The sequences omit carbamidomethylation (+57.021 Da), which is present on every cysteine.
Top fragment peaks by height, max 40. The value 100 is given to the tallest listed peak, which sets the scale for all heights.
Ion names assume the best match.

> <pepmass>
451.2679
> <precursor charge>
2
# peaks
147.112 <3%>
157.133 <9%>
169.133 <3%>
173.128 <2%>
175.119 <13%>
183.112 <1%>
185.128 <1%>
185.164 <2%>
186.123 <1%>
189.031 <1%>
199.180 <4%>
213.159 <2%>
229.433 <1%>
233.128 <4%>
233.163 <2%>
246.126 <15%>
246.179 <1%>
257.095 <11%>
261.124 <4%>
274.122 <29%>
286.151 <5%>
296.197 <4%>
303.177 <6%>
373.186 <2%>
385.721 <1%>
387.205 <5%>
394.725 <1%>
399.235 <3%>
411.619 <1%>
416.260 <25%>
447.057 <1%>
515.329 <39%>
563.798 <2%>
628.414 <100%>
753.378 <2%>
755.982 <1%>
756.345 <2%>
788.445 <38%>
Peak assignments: 628.414: y5, 515.329: y4, 788.445: y6, 274.122: b2, 416.260: y3, 246.126: a2, 175.119: y1, 303.177: y2, 387.205: b3, 286.151: y2-NH3, 399.235: y3-NH3, 185.164: int LV-CO, 213.159: int LV, 394.725: y6 2+
Candidate peptides: {"LCLVIQR": "high"}
Calculated mass: 900.5215 Da | Cleavages seen: 6 of 6 | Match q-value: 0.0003 | Source protein: Tight junction protein ZO-1 (zoo-1, Q8I103) | Organism: Caenorhabditis elegans | Neutral mass: 900.521 Da | Residues the ladder does not order: none

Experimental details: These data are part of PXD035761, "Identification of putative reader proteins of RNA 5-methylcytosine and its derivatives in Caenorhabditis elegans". Species: Caenorhabditis elegans. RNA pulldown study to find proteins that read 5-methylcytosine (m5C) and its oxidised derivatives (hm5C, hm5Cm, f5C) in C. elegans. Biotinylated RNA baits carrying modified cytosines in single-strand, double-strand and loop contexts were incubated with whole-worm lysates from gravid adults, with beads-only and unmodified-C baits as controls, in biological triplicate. Digestion protease: trypsin. Source instrument: Q Exactive. Fragment peaks have been charge-reduced to 1+ wherever their charge could be determined.